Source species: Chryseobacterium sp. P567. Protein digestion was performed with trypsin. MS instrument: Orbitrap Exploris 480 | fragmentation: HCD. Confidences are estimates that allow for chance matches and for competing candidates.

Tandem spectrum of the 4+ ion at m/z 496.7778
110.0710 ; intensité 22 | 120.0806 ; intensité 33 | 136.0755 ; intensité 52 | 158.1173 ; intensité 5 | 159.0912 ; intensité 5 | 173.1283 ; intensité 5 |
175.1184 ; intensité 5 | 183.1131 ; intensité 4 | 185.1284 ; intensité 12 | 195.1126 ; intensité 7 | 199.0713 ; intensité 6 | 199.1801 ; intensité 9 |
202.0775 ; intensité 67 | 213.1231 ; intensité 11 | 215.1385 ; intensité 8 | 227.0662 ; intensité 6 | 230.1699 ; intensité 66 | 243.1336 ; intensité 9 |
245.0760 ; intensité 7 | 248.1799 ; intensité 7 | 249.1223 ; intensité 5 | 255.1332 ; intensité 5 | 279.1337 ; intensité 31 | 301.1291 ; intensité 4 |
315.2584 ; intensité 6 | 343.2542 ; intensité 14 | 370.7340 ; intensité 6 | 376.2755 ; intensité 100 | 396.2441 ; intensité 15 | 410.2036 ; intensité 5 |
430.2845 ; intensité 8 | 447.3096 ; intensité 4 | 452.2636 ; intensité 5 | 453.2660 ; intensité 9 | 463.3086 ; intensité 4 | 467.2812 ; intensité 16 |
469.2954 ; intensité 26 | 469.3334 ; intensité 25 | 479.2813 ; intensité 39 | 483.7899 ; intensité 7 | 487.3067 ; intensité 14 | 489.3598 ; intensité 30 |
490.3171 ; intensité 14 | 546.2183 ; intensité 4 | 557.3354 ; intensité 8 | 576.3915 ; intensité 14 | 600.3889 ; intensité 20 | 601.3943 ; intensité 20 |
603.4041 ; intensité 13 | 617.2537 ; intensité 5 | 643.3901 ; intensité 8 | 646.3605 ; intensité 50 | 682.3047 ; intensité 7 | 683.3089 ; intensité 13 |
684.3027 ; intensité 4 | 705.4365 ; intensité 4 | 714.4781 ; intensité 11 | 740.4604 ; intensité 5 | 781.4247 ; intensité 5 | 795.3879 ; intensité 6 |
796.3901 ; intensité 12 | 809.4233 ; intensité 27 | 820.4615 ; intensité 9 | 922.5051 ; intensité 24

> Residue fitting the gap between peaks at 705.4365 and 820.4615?
The gap comes to 115.0250. The residue that fits is aspartate (D), residue mass 115.0269.

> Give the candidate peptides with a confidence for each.
(+229.16)-ISTDYLIEDESLK(+229.16)
Posterior probability: 0.99

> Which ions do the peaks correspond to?
376.28 (y1); 489.36 (y2); 576.39 (y3); 705.44 (y4); 820.46 (y5); 343.25 (b1); 430.28 (b2); 646.36 (b4); 809.42 (b5); 922.51 (b6); 315.26 (a1); 781.42 (a5); 136.08 (immonium Y); 230.17 (tag ion)

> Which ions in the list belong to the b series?
b1, b2, b4, b5 and b6.

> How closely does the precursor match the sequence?
Calculated m/z 496.7777 implies an error of +0.2 ppm.